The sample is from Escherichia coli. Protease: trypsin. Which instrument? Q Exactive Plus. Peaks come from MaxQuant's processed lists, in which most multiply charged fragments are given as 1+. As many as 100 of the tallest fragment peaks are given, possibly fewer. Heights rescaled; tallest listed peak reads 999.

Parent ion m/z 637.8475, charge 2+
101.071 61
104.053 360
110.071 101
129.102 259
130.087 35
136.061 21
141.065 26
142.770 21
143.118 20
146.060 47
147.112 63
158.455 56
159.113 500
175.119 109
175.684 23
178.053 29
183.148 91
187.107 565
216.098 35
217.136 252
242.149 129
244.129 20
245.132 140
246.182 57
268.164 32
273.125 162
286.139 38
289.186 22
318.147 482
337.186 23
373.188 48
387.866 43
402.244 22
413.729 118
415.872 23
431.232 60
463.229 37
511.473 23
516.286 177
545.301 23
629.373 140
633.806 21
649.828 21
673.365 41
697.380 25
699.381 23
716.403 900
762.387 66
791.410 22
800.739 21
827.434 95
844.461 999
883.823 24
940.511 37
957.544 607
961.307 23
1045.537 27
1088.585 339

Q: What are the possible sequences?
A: SVMLQSLNNIR
Confidence: confident

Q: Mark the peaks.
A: [(175.119, "y1"), (402.244, "y3"), (516.286, "y4"), (629.373, "y5"), (716.403, "y6"), (844.461, "y7"), (957.544, "y8"), (1088.585, "y9"), (187.107, "b2"), (318.147, "b3"), (431.232, "b4"), (699.381, "y6-NH3"), (827.434, "y7-NH3"), (413.729, "y7-H2O 2+"), (940.511, "y8-NH3"), (159.113, "a2"), (216.098, "internal QS"), (217.136, "internal ML-CO"), (242.149, "internal LQ"), (245.132, "internal ML"), (373.188, "internal MLQ"), (101.071, "imm(Q)"), (104.053, "imm(M)")]